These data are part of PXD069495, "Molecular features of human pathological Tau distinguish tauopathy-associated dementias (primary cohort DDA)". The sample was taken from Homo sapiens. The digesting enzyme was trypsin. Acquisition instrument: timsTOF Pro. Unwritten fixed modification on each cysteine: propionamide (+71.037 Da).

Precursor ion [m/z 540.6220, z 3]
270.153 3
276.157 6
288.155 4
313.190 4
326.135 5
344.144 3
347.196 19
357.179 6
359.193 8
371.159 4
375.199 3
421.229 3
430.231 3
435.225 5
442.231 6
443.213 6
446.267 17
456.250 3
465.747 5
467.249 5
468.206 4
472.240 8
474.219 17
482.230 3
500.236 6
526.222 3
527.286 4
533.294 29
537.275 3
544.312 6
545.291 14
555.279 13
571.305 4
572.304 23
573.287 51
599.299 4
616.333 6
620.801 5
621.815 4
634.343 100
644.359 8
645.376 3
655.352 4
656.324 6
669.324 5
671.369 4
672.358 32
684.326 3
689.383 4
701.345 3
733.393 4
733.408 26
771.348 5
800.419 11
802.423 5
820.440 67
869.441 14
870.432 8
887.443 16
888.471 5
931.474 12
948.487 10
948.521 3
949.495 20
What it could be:
  TKEN[Deamidated]VVQSVTSVAEK [99%]
Elemental formula: C68H118N18O27
Precursor error: +1.7 ppm
Explained intensity: 76%
Bond coverage: 11 of 14
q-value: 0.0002
Taxon: Homo sapiens
Precursor neutral mass: 1618.844 Da
Stretches of unproven order: T1-E3, E14-K15
Peak labels:
270.153 3 none
276.157 6 y2
288.155 4 internal-SVT
313.190 4 none
326.135 5 internal-EN[Deamidated]V-18
344.144 3 internal-EN[Deamidated]V
347.196 19 y3
357.179 6 none
359.193 8 b3
371.159 4 none
375.199 3 none
421.229 3 y12(3+)
430.231 3 none
435.225 5 b8-18(2+)
442.231 6 internal-N[Deamidated]VVQ
443.213 6 internal-EN[Deamidated]VV
446.267 17 y4
456.250 3 none
465.747 5 y9-18(2+)
467.249 5 none
468.206 4 none
472.240 8 internal-KEN[Deamidated]V
474.219 17 b4
482.230 3 none
500.236 6 none
526.222 3 none
527.286 4 none
533.294 29 y5
537.275 3 none
544.312 6 none
545.291 14 a5
555.279 13 b5-18
571.305 4 none
572.304 23 none
573.287 51 b5
599.299 4 none
616.333 6 y6-18
620.801 5 none
621.815 4 none
634.343 100 y6
644.359 8 a6
645.376 3 none
655.352 4 none
656.324 6 none
669.324 5 none
671.369 4 none
672.358 32 b6
684.326 3 none
689.383 4 none
701.345 3 none
733.393 4 none
733.408 26 y7
771.348 5 none
800.419 11 b7
802.423 5 y8-18
820.440 67 y8
869.441 14 b8-18
870.432 8 b8-17
887.443 16 b8
888.471 5 none
931.474 12 y9-17
948.487 10 y9
948.521 3 none
949.495 20 none